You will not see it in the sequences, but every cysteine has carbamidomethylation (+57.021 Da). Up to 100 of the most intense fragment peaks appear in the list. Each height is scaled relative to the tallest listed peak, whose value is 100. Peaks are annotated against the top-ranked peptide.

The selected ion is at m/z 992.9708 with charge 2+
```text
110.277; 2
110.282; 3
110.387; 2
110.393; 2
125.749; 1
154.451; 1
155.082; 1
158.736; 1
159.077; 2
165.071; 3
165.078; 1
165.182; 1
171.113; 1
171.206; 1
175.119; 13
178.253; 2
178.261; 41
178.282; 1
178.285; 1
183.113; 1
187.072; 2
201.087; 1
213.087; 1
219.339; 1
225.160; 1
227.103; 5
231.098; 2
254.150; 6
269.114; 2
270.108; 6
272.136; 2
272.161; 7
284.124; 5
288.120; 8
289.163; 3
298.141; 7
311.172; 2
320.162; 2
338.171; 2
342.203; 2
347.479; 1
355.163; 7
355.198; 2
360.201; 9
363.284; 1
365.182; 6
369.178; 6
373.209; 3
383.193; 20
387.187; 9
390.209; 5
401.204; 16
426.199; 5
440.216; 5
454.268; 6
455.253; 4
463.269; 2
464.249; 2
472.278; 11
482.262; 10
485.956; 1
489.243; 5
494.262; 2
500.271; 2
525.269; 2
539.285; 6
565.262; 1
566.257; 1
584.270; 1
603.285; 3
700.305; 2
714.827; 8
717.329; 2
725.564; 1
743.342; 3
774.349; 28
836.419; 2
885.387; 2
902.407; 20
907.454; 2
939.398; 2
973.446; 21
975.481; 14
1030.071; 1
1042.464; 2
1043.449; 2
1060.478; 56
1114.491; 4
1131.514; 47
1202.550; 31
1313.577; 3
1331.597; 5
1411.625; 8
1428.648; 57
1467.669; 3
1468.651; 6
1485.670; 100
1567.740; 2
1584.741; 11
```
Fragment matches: 175.12: y1, 289.16: y2, 360.20: y3, 489.24: y4, 603.29: y5, 717.33: y6, 774.35: y7, 902.41: y8, 973.45: y9, 1060.48: y10, 1131.51: y11, 566.26: y11²⁺, 1202.55: y12, 1331.60: y13, 1428.65: y14, 714.83: y14²⁺, 1485.67: y15, 743.34: y15²⁺, 1584.74: y16, 171.11: b2, 272.16: b3, 401.20: b4, 500.27: b5, 272.14: y2-NH3, 700.31: y6-NH3, 885.39: y8-NH3, 1042.46: y10-H2O, 1043.45: y10-NH3, 1114.49: y11-NH3, 1313.58: y13-H2O, 1411.63: y14-NH3, 1467.67: y15-H2O, 1468.65: y15-NH3, 254.15: b3-H2O, 383.19: b4-H2O, 482.26: b5-H2O, 539.29: b6-H2O, 836.42: b9-H2O, 907.45: b10-H2O, 373.21: a4, 472.28: a5, 155.08: internal-GP, 159.08: internal-GT, 201.09: internal-EA, 213.09: internal-TE-H2O, 227.10: internal-PE, 231.10: internal-TE, 270.11: internal-GTE-H2O, 284.12: internal-GPE, 288.12: internal-GTE, 298.14: internal-PEA, 355.16: internal-GPEA, 369.18: internal-PEAA, 387.19: internal-GTEV
Candidates, best first:
* LGTEVGPEAASAQGNNEANR (firm, 99%)
Modified residues: none
Molecular formula: C79H129N27O33
Error: +1.2 ppm
Share of listed intensity explained: 81%
Bonds covered: 18 of 19
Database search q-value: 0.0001
Taxon: Rhizobium etli
Precursor neutral mass: 1983.927 Da
Order not fixed by the main ion series: L1-G2

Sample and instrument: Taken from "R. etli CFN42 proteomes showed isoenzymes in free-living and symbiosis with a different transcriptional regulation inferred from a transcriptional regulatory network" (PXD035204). Species: Rhizobium etli CFN 42. The enzyme used for digestion was trypsin. Spectra from LTQ, fragmentation method HCD.